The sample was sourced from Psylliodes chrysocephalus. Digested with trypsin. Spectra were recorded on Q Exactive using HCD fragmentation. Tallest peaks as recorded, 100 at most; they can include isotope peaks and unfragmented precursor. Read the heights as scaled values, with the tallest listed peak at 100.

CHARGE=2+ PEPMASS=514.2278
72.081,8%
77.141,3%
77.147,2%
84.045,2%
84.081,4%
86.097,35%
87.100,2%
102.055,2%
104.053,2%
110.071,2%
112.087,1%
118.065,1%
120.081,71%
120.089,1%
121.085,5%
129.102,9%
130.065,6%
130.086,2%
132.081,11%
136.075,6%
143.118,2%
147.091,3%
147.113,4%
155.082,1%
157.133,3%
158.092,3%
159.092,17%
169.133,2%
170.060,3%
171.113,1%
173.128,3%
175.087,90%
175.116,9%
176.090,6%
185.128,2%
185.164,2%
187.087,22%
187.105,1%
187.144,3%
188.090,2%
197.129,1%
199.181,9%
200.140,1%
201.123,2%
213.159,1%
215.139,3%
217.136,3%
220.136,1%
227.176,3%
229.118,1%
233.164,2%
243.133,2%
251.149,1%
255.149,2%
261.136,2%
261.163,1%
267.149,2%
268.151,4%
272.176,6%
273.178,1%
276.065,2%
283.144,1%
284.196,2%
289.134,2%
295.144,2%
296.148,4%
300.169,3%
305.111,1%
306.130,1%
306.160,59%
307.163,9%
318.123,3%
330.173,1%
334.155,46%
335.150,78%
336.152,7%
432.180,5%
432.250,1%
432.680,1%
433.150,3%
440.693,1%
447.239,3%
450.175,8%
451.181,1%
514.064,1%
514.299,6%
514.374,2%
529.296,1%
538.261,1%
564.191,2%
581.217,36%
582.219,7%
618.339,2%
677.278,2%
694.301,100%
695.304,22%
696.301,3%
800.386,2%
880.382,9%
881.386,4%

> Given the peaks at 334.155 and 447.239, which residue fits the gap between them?
The spacing of 113.084 matches leucine or isoleucine (L/I), whose residue mass is 113.084.

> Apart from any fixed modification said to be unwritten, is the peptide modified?
Yes. To be listed: carbamidomethylation on C6.

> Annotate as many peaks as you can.
* 335.150 = y2 +C(cam)R
* 450.175 = y3 +D
* 581.217 = y4 +M
* 694.301 = y5 +L
* 880.382 = y6 +W
* 440.693 = y6++
* 334.155 = b2 +FW
* 447.239 = b3 +L
* 158.092 = y1-NH3
* 318.123 = y2-NH3
* 433.150 = y3-NH3
* 564.191 = y4-NH3
* 677.278 = y5-NH3
* 432.180 = y6-NH3++
* 306.160 = a2
* 272.176 = WL-CO internal
* 276.065 = DC(cam) internal
* 300.169 = WL internal
* 86.097 = Imm-L/I
* 104.053 = Imm-M
* 112.087 = Imm-R-NH3
* 120.081 = Imm-F
* 159.092 = Imm-W
* 87.100 = Imm-L/I isotope
* 121.085 = Imm-F isotope
* 273.178 = WL-CO internal isotope
* 307.163 = a2 isotope
* 336.152 = y2 isotope
* 432.680 = y6-NH3++ isotope
* 451.181 = y3 isotope
* 582.219 = y4 isotope
* 695.304 = y5 isotope
* 696.301 = y5 2nd isotope
* 881.386 = y6 isotope

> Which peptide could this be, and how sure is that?
FWLMDC(cam)R (confidence 99%)

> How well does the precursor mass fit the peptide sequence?
By calculation the m/z is 514.2280, which means an error of -0.5 ppm.